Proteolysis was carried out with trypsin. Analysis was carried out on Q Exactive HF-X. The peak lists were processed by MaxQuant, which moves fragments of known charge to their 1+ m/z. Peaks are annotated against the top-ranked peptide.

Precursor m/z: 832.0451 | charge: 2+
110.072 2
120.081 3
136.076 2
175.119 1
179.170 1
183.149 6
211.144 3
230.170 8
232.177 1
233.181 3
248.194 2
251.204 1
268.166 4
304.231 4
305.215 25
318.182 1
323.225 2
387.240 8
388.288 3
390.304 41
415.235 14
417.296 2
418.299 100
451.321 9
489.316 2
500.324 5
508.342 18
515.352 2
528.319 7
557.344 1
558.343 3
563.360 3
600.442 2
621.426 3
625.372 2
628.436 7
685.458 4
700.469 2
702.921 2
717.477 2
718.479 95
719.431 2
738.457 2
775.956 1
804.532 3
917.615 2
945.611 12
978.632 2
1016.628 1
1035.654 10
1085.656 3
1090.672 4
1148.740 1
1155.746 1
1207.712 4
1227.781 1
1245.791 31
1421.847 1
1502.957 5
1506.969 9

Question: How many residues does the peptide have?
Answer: Its length is 10 residues.

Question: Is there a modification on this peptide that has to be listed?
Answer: Yes, namely a TMTpro tag on the N-terminus and a TMTpro tag on K10.

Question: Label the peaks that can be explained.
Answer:
120.081 immonium F
183.149 PI-CO internal
211.144 PI internal
268.166 PIG internal
305.215 whole tag
318.182 IGF internal
390.304 a1
415.235 PIGF internal
418.299 b1
451.321 y1
508.342 y2
515.352 b2
528.319 PIGFI internal
600.442 a3
621.426 y3
625.372 PIGFIP internal
628.436 b3
685.458 b4
700.469 y4-H2O
718.479 y4
917.615 a6
945.611 b6
978.632 y6
1035.654 y7
1148.740 y8
1155.746 b8
1245.791 y9

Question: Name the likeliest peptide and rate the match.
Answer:
1. [TMTpro]-IPIGFIPLGK[TMTpro] | secure

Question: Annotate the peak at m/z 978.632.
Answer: m/z 978.632 is identified as y6, representing the last 6 residues (FIPLGK), charge 1+.

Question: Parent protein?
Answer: Acylglycerol kinase, mitochondrial (AGK, A0A9F2WJJ1), residues 150 to 159.